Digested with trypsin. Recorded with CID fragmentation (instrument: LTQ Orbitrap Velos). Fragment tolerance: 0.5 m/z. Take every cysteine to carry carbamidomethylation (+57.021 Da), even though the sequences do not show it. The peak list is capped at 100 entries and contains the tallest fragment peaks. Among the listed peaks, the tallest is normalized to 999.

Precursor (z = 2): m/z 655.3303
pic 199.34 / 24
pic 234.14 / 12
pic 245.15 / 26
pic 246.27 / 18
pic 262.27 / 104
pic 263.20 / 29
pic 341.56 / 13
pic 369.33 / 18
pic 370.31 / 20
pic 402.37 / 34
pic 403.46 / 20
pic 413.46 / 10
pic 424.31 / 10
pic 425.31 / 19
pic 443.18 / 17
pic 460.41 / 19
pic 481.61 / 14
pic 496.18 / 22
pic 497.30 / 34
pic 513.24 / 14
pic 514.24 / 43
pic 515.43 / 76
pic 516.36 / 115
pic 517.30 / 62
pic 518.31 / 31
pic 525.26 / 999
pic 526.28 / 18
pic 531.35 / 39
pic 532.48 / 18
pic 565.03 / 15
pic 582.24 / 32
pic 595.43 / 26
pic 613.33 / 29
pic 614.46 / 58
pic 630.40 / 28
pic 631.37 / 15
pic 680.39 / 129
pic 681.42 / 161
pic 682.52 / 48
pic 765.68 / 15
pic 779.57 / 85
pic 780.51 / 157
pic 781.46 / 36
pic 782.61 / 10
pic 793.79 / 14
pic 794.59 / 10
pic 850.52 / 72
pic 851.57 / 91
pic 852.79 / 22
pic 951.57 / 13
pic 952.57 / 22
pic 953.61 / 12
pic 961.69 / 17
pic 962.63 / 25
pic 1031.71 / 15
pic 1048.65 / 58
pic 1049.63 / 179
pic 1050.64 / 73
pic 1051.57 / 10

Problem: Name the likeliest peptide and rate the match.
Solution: FNPTAVYDNLR, 0.99

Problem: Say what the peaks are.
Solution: {"y9^2": 525.26, "y5": 680.39, "b2": 262.27, "y6": 779.57, "y7": 850.52, "y9": 1048.65, "b5-NH3": 514.24, "b5": 531.35, "y3": 402.37, "b6-NH3": 613.33, "b6": 630.40, "b2-NH3": 245.15, "b5 M+1": 532.48, "b6 M+1": 631.37}

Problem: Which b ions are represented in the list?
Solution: b2, b5 and b6.

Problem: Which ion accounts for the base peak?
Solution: It is y9^2 at m/z 525.26: the last 9 residues (PTAVYDNLR), charge 2+.

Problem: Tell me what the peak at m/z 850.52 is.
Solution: Peak at m/z 850.52, assigned y7: the last 7 residues (AVYDNLR), charge 1+.